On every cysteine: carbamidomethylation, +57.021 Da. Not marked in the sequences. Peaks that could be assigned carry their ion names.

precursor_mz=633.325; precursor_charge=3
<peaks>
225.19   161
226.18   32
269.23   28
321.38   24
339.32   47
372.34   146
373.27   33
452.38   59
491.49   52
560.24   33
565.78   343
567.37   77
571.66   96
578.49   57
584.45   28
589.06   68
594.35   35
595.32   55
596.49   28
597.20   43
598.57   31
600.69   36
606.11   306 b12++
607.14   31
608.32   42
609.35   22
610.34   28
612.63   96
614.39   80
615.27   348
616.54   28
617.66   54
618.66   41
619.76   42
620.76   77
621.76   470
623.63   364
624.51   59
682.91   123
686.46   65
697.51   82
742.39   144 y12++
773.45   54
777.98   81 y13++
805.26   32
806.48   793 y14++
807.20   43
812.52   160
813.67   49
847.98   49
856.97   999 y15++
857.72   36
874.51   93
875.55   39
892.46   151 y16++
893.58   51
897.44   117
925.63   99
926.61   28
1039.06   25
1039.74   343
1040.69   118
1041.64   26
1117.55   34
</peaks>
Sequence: NATGALLNMTHSEENR(+6.02)K(+6.02)
Est. probability: 0.80

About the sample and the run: This sample is of Saccharomyces cerevisiae origin. Digestion protease: trypsin. The data come from LTQ Orbitrap. The fragment scans are low resolution (about ±0.5 m/z).